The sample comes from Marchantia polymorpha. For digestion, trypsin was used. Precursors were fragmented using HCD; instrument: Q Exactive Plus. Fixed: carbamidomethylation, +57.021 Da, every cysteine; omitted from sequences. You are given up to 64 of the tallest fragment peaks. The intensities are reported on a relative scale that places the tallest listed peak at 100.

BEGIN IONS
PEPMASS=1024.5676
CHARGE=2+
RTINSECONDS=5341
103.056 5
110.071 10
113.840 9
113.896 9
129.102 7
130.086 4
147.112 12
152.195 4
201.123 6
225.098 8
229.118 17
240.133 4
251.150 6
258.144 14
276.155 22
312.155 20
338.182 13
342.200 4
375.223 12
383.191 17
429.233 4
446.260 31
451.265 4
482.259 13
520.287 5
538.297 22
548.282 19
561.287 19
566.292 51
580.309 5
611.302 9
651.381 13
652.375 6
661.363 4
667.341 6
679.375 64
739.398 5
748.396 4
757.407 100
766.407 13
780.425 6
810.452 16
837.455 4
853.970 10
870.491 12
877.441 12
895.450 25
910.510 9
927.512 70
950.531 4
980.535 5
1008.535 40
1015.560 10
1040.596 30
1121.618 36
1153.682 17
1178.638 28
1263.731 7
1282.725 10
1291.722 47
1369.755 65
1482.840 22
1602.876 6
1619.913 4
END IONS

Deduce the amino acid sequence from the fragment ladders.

A neutral mass of 2047.121 Da follows from the precursor at m/z 1024.5676 with charge 2+.

Reading the y ions from the C-terminus, with water plus a proton (19.018) as the start:
y1 147.112: +128.094 = K
y2 276.155: +129.043 = E
y3 375.223: +99.068 = V
y4 446.260: +71.037 = A
y5 561.287: +115.027 = D
y7 757.407: +196.120 = possibly P + V (order not shown)
y8 870.491: +113.084 = L/I
y9 927.512: +57.021 = G
y10 1040.596: +113.084 = L/I
y11 1153.682: +113.086 = L/I
y12 1282.725: +129.043 = E
y13 1369.755: +87.030 = S
y14 1482.840: +113.085 = L/I
End of the y ladder to MH+: 565.29 = residues left unassigned

Take a proton (1.007) as the start and read the b series from the N-terminus:
b2 229.118: +228.111 = possibly D + L/I, or E + V, or M + P (order not shown)
b3 342.200: +113.082 = L/I
b4 429.233: +87.033 = S
b5 566.292: +137.059 = H
b6 679.375: +113.083 = L/I
b7 766.407: +87.032 = S
b8 895.450: +129.043 = E
b9 1008.535: +113.085 = L/I
b10 1121.618: +113.083 = L/I
b11 1178.638: +57.020 = G
b12 1291.722: +113.084 = L/I
b(n) 1602.876: +311.154 = residues left unassigned

Sequence with mass gaps: {228.111}LSHLSELLGL{196.120}DAVEK. L stands for leucine or isoleucine, which have the same mass.

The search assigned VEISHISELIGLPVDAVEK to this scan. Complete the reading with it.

VE weighs 228.111, for the gap of 228.111.
PV weighs 196.121, for the gap of 196.120.
Total: 2047.120 Da calculated, 2047.121 Da from the precursor.

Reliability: almost certain, 99%
Interpreted peaks: 757.407 -> y7, 927.512 -> y9, 1369.755 -> y13, 679.375 -> b6, 566.292 -> b5, 1291.722 -> b12, 1008.535 -> b9, 1121.618 -> b10, 446.260 -> y4, 1040.596 -> y10, 1178.638 -> b11, 895.450 -> b8, 538.297 -> a5, 1482.840 -> y14, 276.155 -> y2, 312.155 -> internal PVD, 548.282 -> b5-18, 561.287 -> y5, 1153.682 -> y11, 383.191 -> internal PVDA, 229.118 -> b2, 810.452 -> y15(2+), 258.144 -> y2-18, 482.259 -> internal PVDAV, 651.381 -> a6, 766.407 -> b7, 338.182 -> internal ISH, 375.223 -> y3, 870.491 -> y8, 147.112 -> y1, 877.441 -> b8-18, 853.970 -> y16(2+), 1282.725 -> y12, 110.071 -> imm(H), 1015.560 -> precursor-18(2+), 611.302 -> internal PVDAVE, 910.510 -> y17(2+), 225.098 -> internal SH, 1263.731 -> a12, 129.102 -> y1-18, 201.123 -> a2, 251.150 -> internal HI, 1602.876 -> b15, 739.398 -> y7-18, 980.535 -> a9, 837.455 -> b16(2+), 748.396 -> b7-18, 130.086 -> y1-17, 661.363 -> b6-18, 342.200 -> b3, 451.265 -> internal ISHI, 429.233 -> b4